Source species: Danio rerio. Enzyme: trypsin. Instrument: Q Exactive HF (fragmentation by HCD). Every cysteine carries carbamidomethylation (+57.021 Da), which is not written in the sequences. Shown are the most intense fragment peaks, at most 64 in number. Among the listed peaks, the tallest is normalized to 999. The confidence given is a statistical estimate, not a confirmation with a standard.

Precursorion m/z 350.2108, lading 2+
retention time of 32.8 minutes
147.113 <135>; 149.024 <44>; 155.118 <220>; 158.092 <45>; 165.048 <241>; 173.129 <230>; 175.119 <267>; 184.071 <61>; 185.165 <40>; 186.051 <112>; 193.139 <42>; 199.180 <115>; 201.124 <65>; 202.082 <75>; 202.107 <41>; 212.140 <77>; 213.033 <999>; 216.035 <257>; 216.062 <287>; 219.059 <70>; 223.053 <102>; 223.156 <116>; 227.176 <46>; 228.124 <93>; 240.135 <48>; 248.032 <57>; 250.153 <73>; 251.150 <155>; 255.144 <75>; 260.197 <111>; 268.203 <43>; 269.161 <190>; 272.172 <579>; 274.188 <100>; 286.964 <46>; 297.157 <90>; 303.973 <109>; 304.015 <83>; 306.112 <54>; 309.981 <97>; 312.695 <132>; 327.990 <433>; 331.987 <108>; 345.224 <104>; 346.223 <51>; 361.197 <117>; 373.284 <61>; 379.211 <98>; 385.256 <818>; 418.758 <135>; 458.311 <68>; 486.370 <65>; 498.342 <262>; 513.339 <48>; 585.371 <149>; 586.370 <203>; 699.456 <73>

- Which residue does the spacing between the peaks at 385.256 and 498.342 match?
  With a residue mass of 113.084, leucine or isoleucine (L/I) matches the gap of 113.086.

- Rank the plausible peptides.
  GGSIIPR [firm, 99%]

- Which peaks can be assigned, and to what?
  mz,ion
175.119,y1
272.172,y2
385.256,y3
498.342,y4
585.371,y5
202.082,b3
158.092,y1-NH3
255.144,y2-NH3
312.695,y6-H2O++
184.071,b3-H2O
297.157,b4-H2O

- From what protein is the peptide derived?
  Neutral alpha-glucosidase AB (ganabb, F1Q6Z9), residues 798 to 804.

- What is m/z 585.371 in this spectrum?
  m/z 585.371 = y5; the last 5 residues (SIIPR), charge 1+.

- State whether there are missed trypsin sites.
  Missed sites: 0.